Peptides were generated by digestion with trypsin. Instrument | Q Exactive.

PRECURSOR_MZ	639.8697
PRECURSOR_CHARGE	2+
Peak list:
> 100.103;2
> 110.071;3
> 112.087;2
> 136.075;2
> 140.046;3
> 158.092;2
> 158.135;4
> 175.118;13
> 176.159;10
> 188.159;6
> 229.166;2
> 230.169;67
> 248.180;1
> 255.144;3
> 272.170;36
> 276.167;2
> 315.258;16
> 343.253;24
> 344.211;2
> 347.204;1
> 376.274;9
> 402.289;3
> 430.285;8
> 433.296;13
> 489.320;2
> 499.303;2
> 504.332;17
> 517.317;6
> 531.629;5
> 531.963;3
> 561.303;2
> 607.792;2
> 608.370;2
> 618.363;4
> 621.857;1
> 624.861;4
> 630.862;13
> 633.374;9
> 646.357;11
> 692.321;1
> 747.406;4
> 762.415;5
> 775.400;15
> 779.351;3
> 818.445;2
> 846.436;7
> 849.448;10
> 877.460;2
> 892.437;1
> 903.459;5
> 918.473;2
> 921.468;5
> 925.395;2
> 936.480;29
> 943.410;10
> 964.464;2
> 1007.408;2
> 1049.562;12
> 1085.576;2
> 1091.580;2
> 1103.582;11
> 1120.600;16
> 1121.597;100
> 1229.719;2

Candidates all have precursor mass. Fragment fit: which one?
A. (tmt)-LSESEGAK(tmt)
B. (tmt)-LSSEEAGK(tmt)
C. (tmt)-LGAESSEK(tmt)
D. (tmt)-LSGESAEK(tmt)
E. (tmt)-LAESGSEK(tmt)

(B)
b and y ions matched: 10 for A, 14 for B, 4 for C, 6 for D and 4 for E.

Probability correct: 99%
Peak annotations: 230.169 (tag ion), 315.258 (a1), 343.253 (b1), 376.274 (y1), 402.289 (a2), 430.285 (b2), 433.296 (y2), 489.320 (a3), 499.303 (b3-H2O), 504.332 (y3), 517.317 (b3), 618.363 (a4), 630.862 (parent-H2O++), 633.374 (y4), 646.357 (b4), 747.406 (a5), 762.415 (y5), 775.400 (b5), 818.445 (a6), 846.436 (b6), 849.448 (y6), 903.459 (b7), 918.473 (y7-H2O), 936.480 (y7)